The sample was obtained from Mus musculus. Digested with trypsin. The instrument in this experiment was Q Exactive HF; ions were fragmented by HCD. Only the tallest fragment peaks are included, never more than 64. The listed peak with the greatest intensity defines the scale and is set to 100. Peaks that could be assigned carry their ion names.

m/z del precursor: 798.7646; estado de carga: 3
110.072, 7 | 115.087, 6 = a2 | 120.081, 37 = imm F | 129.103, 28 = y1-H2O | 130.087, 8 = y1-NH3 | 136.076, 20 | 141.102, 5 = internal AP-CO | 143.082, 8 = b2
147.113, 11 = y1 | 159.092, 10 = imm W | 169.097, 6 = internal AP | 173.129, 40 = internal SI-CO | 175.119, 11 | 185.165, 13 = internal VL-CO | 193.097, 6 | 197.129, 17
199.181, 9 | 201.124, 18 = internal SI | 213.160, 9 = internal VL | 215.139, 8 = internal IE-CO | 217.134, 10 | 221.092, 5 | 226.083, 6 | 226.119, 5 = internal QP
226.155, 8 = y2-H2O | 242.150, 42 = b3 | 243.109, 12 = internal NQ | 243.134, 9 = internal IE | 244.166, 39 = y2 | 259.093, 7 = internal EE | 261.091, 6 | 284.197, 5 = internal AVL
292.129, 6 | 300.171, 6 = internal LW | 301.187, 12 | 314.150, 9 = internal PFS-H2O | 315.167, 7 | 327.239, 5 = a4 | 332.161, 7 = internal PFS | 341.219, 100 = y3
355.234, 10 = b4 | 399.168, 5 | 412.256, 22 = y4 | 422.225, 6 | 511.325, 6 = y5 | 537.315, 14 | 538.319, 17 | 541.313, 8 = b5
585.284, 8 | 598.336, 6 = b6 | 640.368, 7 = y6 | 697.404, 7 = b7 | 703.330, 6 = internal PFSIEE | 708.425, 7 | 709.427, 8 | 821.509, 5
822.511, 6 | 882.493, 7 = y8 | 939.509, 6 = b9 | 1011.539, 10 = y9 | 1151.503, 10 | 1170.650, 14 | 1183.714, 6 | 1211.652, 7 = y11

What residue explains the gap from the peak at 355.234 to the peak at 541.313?
The distance between the peaks is 186.079, which fits the residue mass of tryptophan (W), 186.079.

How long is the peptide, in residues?
The peptide has 22 residues.

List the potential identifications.
1) AAVLWGVNQPFSIEEIEVAPPK - 99%

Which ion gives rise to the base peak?
m/z 341.219 represents y3, namely the last 3 residues (PPK), charge 1+.

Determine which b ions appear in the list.
b2, b3, b4, b5, b6, b7 and b9.

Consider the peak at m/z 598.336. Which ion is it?
Assignment for m/z 598.336: b6, i.e. the first 6 residues (AAVLWG), charge 1+.

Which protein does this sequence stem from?
All-trans-retinol dehydrogenase [NAD(+)] ADH7 (Adh7, Q64437), residues 12 to 33.